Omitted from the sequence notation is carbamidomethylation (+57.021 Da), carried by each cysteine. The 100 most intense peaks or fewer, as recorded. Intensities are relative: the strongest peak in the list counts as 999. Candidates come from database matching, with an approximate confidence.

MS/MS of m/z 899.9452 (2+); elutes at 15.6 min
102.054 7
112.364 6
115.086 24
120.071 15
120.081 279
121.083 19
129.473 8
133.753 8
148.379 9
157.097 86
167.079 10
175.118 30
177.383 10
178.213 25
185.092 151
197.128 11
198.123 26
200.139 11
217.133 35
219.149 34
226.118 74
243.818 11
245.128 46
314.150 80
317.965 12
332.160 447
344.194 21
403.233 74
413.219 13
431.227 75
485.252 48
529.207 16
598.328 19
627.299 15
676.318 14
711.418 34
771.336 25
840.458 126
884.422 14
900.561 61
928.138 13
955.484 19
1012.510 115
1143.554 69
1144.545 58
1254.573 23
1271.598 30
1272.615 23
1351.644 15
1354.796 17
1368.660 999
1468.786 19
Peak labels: 175.118 y1; 485.252 y3; 598.328 y4; 711.418 y5; 840.458 y6; 955.484 y7; 1012.510 y8; 1143.554 y9; 1271.598 y10; 1368.660 y11; 185.092 b2; 332.160 b3; 431.227 b4; 1254.573 y10-NH3; 627.299 y10-H2O++; 1351.644 y11-NH3; 676.318 y11-NH3++; 167.079 b2-H2O; 314.150 b3-H2O; 413.219 b4-H2O; 157.097 a2; 403.233 a4; 197.128 internal VP; 198.123 internal PQ-CO; 217.133 internal PF-CO; 226.118 internal PQ; 245.128 internal PF; 344.194 internal PFV; 529.207 internal PQMGD; 102.054 Imm-E; 120.081 Imm-F; 121.083 Imm-F isotope
Rank 1: SPFVPQMGDELIYFR (99%)
Chemical formula: C84H123N19O23S; Intensity explained: 88%; Neutral mass: 1797.876 Da

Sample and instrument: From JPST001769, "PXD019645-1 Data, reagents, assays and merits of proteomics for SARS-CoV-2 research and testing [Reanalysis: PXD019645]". Enzyme used for proteolysis: trypsin. Run on Orbitrap Fusion Lumos.